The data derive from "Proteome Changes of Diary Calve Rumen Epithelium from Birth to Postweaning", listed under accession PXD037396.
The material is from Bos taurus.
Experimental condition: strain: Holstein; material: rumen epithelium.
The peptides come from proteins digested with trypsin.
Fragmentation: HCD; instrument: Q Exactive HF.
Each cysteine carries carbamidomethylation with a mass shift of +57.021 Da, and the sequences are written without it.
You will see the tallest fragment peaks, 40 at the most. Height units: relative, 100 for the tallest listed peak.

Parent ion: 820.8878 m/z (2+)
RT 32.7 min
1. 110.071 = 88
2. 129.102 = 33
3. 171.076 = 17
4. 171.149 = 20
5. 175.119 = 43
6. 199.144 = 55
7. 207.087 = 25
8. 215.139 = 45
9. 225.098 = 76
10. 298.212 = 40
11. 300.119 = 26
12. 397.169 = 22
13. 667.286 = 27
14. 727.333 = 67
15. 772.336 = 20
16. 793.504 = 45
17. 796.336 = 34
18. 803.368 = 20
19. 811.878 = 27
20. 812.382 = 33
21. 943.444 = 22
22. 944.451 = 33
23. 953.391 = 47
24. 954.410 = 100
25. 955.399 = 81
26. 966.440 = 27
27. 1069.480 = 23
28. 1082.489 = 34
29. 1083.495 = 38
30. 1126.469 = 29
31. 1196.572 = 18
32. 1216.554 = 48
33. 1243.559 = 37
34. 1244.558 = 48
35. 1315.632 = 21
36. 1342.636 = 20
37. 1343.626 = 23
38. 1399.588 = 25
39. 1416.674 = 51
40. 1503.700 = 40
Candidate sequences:
#1 HSTVFDNLPNPEDR - high
Mods: none; Molecular formula: C70H105N21O25; Theoretical neutral mass: 1639.7590 Da; Explained intensity: 36%; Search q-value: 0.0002; From protein: Serotransferrin (TF, Q29443); Organism: Bos taurus; Precursor neutral mass: 1639.761 Da; Stretches of unproven order: D6-L8, P9-D13
Ions assigned: 110.07 = H immonium, 175.12 = y1, 207.09 = b2-H2O, 225.10 = b2, 727.33 = y6, 811.88 = precursor-H2O²⁺, 812.38 = precursor-NH3²⁺, 1069.48 = y9, 1216.55 = y10, 1315.63 = y11, 1416.67 = y12, 1503.70 = y13